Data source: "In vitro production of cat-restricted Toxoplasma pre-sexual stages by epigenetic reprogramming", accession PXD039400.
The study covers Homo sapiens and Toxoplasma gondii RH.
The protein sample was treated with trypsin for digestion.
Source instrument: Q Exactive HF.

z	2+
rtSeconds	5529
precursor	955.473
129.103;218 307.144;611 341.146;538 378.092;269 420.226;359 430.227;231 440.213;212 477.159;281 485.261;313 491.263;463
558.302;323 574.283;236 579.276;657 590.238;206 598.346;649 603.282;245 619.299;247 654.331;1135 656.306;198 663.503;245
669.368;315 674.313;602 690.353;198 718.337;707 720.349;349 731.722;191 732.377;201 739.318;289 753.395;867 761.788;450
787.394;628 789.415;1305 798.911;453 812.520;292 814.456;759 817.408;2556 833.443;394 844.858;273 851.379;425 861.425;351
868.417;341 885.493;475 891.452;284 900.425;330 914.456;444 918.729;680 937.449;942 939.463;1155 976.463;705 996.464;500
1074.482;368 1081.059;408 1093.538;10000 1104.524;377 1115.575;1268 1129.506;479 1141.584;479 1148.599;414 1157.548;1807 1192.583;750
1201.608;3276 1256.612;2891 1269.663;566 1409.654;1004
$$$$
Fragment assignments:
y10 1093.538
b12 1256.612
b7 817.408
b11 1157.548
a7 789.415
y8 939.463
y5 654.331
y13 1409.654
y6 753.395
y11 1192.583
b6 718.337
b11²⁺ 579.276
y2 307.144
int. PGAD 341.146
y9 996.464
y4 491.263
b8 914.456
y3 420.226
y7 868.417
b5 558.302
int. C[Carbamidomethyl]GC[Carbamidomethyl]V 477.159
int. C[Carbamidomethyl]GC[Carbamidomethyl] 378.092
y1-H2O 129.103
int. PGADV 440.213
Top candidate: KVIC[Carbamidomethyl]GC[Carbamidomethyl]VPGADVYALC[Carbamidomethyl]K
Confidence: 99%
Modifications: carbamidomethylation on C4, carbamidomethylation on C6 and carbamidomethylation on C16; Theoretical neutral mass: 1908.9260 Da; Matched intensity: 60%; Backbone bonds with an ion: 12 of 16; Taxon: Toxoplasma gondii; Observed mass: 1908.931 Da; Stretches of unproven order: K1-C4, C16-K17